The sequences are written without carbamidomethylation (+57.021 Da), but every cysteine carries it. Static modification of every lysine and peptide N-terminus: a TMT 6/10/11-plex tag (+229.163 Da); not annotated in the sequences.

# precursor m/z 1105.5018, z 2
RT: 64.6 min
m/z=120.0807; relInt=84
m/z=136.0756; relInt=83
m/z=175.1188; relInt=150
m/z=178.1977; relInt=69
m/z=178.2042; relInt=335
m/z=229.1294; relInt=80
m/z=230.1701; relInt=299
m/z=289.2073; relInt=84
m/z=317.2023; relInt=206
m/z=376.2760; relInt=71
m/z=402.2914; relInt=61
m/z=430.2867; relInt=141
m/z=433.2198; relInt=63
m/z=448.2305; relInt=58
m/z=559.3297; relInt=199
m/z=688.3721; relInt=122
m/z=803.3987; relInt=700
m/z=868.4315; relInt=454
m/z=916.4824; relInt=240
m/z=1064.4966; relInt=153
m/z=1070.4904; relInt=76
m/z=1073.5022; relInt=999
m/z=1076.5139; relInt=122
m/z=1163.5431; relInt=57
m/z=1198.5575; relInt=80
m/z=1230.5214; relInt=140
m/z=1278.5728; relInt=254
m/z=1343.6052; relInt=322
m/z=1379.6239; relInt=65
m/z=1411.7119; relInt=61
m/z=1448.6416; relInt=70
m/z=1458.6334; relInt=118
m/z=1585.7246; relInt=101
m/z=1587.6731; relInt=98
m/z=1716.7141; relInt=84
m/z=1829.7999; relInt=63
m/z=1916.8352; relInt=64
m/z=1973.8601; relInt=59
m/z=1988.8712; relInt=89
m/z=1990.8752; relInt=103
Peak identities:
* 120.0807 = imm F
* 175.1188 = y1
* 230.1701 = cleaved tag
* 289.2073 = a1
* 317.2023 = b1
* 402.2914 = a2
* 430.2867 = b2
* 433.2198 = y3-NH3
* 559.3297 = b3
* 688.3721 = b4
* 803.3987 = b5
* 868.4315 = y7-CH4SO
* 916.4824 = b6
* 1070.4904 = y9-CH4SO
* 1073.5022 = parent-CH4SO²⁺
* 1076.5139 = b7
* 1163.5431 = b8
* 1230.5214 = y10-CH4SO
* 1278.5728 = b9
* 1343.6052 = y11-CH4SO
* 1379.6239 = b10
* 1448.6416 = b11-H2O
* 1458.6334 = y12-CH4SO
* 1587.6731 = y13-CH4SO
* 1716.7141 = y14-CH4SO
* 1829.7999 = y15-CH4SO
Peptide call: SLEEDICSDTSFM[+15.9949]FQR (prob. 0.99)
Elemental formula: C90[13C]4H145N22[15N]O34S2; Theoretical neutral mass: 2208.9870 Da; Matched intensity: 79%; Bonds covered: 11 of 15; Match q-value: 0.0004; Species: Mus musculus; Measured neutral mass: 2208.989 Da; Order not shown by the fragments: S11-Q15

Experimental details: Taxonomy: Mus musculus. Experimental condition: run type: fraction series; material: liver; genotype: Hlcs floxed; time: 24 h fasted; tmt mix: eGFP-injected control and iCre-injected Hlcs liver knockout; fraction: 21. Protein cleavage by trypsin. Tandem mass spectra were obtained on Orbitrap Fusion Lumos by means of HCD fragmentation.